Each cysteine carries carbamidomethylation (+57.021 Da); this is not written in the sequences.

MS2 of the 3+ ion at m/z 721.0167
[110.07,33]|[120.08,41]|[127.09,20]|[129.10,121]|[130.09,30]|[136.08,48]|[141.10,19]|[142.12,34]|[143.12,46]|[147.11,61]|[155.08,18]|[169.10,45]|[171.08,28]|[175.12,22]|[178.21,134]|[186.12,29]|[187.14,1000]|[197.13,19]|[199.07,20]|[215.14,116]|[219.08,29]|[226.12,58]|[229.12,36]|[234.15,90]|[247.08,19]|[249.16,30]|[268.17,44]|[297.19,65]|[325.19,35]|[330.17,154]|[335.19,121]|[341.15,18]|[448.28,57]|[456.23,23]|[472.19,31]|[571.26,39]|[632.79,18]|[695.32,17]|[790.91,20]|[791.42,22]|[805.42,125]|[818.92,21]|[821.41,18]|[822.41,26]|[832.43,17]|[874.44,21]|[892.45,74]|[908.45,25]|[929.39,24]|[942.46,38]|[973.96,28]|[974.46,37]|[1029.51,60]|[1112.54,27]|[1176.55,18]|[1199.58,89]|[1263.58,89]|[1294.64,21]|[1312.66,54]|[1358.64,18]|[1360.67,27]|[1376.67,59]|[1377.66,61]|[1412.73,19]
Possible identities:
* TIDMGPAVISM(+15.99)HSPMEITSK (almost certain, 99%)
PTMs: oxidation on M11 | Elemental formula: C91H153N23O31S3 | Calculated monoisotopic mass: 2160.0265 Da | Observed mass: 2160.028 Da | Stretches of unproven order: T1-I2, M4-G5, P6-V8, P14-E16
Interpreted peaks: 110.07 Imm-H; 127.09 int GP-CO; 129.10 y1-H2O; 130.09 y1-NH3; 141.10 int PA-CO; 147.11 y1; 155.08 int GP; 169.10 int PA; 187.14 a2; 197.13 b2-H2O; 215.14 b2; 219.08 int DM-CO; 226.12 int GPA; 229.12 int ID; 234.15 y2; 247.08 int DM; 268.17 int PAV; 325.19 int GPAV; 330.17 b3; 335.19 y3; 448.28 y4; 805.42 y7; 822.41 y15^2+; 874.44 y8-H2O; 892.45 y8; 973.96 y18^2+; 974.46 y18^2+ isotope; 1029.51 y9; 1112.54 y10-CH4SO; 1176.55 y10; 1199.58 y11-CH4SO; 1263.58 y11; 1312.66 y12-CH4SO; 1358.64 y12-H2O; 1376.67 y12; 1377.66 y12 isotope

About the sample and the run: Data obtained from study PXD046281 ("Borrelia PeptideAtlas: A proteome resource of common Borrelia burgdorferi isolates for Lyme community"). Species of origin: Borreliella burgdorferi. Sample details: run type: fraction series; strain: B31-5A4; extract: total proteome, high pH reversed-phase fractionation; fraction: fraction 6.